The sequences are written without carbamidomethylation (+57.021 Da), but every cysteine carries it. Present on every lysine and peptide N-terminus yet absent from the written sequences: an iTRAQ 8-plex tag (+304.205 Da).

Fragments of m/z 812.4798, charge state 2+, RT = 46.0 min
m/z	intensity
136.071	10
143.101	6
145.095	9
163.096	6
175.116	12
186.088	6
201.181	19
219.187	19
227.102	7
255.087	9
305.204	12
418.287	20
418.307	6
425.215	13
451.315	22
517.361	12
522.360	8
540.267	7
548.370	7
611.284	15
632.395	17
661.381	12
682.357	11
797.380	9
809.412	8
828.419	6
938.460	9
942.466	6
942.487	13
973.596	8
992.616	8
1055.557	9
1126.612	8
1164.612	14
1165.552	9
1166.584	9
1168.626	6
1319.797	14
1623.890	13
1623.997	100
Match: LVDLLDEAK
Match confidence: 90%
Precursor mass error: -15.6 ppm
Residues whose order the peaks leave open: L1-V2, L4-D6
Fragment assignments:
y1: 451.315
b2: 517.361
y2: 522.360
b3: 632.395
b6: 973.596

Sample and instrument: The sample is from Arachis hypogaea. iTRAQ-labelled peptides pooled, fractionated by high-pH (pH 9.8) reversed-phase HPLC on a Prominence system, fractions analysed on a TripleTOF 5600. Experimental condition: run type: fraction series; material: shell; extract: high-pH reversed-phase peptide fraction; itraq channels: mixed treatment conditions. The digesting enzyme was trypsin. Instrument = TripleTOF 5600.